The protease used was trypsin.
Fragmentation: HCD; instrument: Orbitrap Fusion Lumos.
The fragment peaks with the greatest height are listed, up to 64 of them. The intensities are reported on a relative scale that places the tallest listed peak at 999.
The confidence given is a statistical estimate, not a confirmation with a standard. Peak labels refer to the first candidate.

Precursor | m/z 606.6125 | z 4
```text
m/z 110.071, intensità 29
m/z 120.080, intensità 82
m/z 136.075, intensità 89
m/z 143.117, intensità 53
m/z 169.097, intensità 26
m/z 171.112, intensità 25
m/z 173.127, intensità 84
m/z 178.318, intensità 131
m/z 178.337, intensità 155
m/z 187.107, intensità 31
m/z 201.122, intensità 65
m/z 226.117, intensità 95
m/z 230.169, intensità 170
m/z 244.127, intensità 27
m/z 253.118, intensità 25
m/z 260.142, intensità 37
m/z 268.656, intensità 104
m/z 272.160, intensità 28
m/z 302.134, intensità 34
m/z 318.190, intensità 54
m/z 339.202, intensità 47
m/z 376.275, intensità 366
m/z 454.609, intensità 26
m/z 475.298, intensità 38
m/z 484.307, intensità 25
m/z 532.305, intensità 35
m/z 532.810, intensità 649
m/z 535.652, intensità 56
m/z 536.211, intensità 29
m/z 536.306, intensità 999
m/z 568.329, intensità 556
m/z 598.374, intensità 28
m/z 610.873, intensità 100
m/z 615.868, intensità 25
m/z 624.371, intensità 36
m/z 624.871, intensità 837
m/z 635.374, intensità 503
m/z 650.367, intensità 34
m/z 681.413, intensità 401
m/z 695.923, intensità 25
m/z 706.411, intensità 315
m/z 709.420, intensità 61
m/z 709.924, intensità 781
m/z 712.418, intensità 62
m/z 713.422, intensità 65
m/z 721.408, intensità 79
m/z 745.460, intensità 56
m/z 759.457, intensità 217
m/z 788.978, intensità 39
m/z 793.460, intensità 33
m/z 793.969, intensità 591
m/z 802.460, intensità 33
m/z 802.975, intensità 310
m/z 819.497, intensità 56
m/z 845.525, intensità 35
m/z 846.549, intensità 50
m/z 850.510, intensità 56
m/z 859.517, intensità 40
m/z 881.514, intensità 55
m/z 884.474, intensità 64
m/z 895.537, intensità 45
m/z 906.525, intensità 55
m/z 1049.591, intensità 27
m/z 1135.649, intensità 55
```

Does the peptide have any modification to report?
Yes; a TMT 6/10/11-plex tag on the N-terminus, a TMT 6/10/11-plex tag on K2, deamidation on N6, carbamidomethylation on C16 and a TMT 6/10/11-plex tag on K17.

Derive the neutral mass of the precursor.
First m/z − 1.00728, then × 4: 2422.421 Da.

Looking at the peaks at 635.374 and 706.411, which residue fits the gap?
Subtraction gives 71.037, which matches the residue mass of alanine (A) (71.037).

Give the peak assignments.
m/z 376.275: y1 +K(tmt)
m/z 536.306: y2 +C(cam)
m/z 268.656: y2^2
m/z 635.374: y3 +V
m/z 318.190: y3^2
m/z 706.411: y4 +A
m/z 819.497: y5 +L
m/z 906.525: y6 +S
m/z 475.298: b5^2
m/z 532.810: b6^2 +N(deam)
m/z 1135.649: b7 +A
m/z 568.329: b7^2
m/z 624.871: b8^2 +I
m/z 681.413: b9^2 +L
m/z 709.924: b10^2 +G
m/z 759.457: b11^2 +V
m/z 802.975: b12^2 +S
m/z 859.517: b13^2 +L
m/z 260.142: y2-17^2
m/z 615.868: b8-18^2
m/z 793.969: b12-18^2
m/z 850.510: b13-18^2
m/z 143.117: internal-LG-28
m/z 169.097: internal-VS-18
m/z 171.112: internal-LG
m/z 173.127: internal-SL-28
m/z 187.107: internal-VS
m/z 201.122: internal-SL
m/z 226.117: internal-GVS-18
m/z 244.127: internal-GVS
m/z 272.160: internal-SLA
m/z 120.080: Imm-F
m/z 230.169: intact tag

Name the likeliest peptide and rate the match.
{"(tmt)-SK(tmt)FGAN(deam)AILGVSLAVC(cam)K(tmt)": 0.98}

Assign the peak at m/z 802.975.
The peak at m/z 802.975 belongs to b12^2, i.e. the first 12 residues (SKFGANAILGVS), charge 2+.

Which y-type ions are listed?
y1, y2, y3, y4, y5 and y6.

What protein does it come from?
Gamma-enolase (ENO2, P09104), residues 104 to 120; number of other genes with the same peptide: 2.